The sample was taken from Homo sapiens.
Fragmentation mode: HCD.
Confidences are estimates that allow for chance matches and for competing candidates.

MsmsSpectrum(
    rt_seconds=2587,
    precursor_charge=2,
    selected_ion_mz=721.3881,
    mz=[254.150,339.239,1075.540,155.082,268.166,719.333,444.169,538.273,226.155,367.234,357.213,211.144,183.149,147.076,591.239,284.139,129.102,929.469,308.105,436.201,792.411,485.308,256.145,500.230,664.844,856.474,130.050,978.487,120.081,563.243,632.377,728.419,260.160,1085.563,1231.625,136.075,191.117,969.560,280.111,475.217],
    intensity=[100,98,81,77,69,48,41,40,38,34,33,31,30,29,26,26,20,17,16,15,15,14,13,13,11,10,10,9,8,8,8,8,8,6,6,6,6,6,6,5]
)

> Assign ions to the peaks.
y1 = 147.08; y2 = 260.16; y3 = 357.21; y4 = 485.31; y5 = 632.38; y6 = 792.41; y7 = 978.49; y8 = 1075.54; y8++ = 538.27; y10 = 1231.63; y11++ = 664.84; b2 = 211.14; b3 = 268.17; b4 = 367.23; b9 = 1085.56; y1-NH3 = 130.05; a2 = 183.15; a4 = 339.24; internal-PG = 155.08; internal-KP = 226.16; internal-PGV = 254.15; internal-PW-CO = 256.15; internal-C(cam)F-CO = 280.11; internal-PW = 284.14; internal-C(cam)F = 308.11; internal-C(cam)FK = 436.20; internal-PWC(cam) = 444.17; internal-PWC(cam)F = 591.24; internal-PWC(cam)FK = 719.33; imm F = 120.08

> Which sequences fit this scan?
1. IPGVPWC(cam)FKPLQ [secure, 99%]

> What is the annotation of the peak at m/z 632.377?
m/z: 632.377 | Ion: y5 | Description: the last 5 residues (FKPLQ), charge 1+

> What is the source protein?
Trefoil factor 3 (TFF3, Q07654), residues 63 to 74.

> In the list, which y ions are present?
y1, y2, y3, y4, y5, y6, y7, y8, y10 and y11.